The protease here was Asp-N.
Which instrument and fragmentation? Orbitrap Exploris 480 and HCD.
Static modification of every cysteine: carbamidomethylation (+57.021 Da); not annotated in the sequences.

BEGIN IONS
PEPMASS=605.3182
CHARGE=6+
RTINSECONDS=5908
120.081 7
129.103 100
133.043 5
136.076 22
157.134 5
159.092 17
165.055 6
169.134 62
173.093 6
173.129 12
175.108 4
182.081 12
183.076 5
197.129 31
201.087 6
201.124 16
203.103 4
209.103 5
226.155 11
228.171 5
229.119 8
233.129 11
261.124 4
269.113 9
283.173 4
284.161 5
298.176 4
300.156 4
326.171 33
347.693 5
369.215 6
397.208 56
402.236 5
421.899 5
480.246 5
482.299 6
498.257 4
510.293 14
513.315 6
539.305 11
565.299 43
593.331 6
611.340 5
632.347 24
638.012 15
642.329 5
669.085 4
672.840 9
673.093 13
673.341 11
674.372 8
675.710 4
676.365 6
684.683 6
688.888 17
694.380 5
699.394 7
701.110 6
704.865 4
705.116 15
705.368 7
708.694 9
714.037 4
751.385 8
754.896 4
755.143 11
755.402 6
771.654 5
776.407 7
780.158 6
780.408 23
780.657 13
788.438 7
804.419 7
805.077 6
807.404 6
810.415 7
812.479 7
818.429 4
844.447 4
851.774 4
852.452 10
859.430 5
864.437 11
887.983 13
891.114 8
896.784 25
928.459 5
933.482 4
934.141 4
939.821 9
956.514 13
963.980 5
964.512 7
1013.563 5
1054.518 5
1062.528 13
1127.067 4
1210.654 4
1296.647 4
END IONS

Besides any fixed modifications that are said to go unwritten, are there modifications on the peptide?
No reportable modification.

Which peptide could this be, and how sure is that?
  PVEALTTVKPYCNEIHAQAQLWLKRDPKASY: 0.99

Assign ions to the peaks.
133.04 immonium C(cam) | 136.08 immonium Y | 159.09 immonium W | 169.13 a2 | 173.09 internal EA-CO | 173.13 internal TV-CO | 175.11 internal TT-CO | 182.08 y1 | 183.08 internal EA-H2O | 197.13 b2 | 201.09 internal EA | 201.12 internal TV | 203.10 internal TT | 209.10 internal HA | 226.16 internal KP | 228.17 internal VK | 229.12 internal VE | 233.13 internal PY-CO | 261.12 internal PY | 269.11 y2 | 298.18 a3 | 300.16 internal VEA | 326.17 b3 | 369.22 a4 | 397.21 b4 | 421.90 y10^3+ | 482.30 a5 | 510.29 b5 | 513.32 internal LKRD | 539.31 y9^2+ | 565.30 y5 | 593.33 b6-H2O | 611.34 b6 | 632.35 y10^2+ | 638.01 y16^3+ | 675.71 y17^3+ | 684.68 b18^3+ | 688.89 y11^2+ | 694.38 b7-H2O | 788.44 y13^2+ | 864.44 y21^3+ | 887.98 y15^2+ | 896.78 y22^3+ | 956.51 y16^2+

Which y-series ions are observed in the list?
y1, y2, y5, y9, y10, y11, y13, y15, y16, y17, y21 and y22.

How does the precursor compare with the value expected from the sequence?
Using the theoretical m/z of 605.3192, one obtains an error of -1.6 ppm.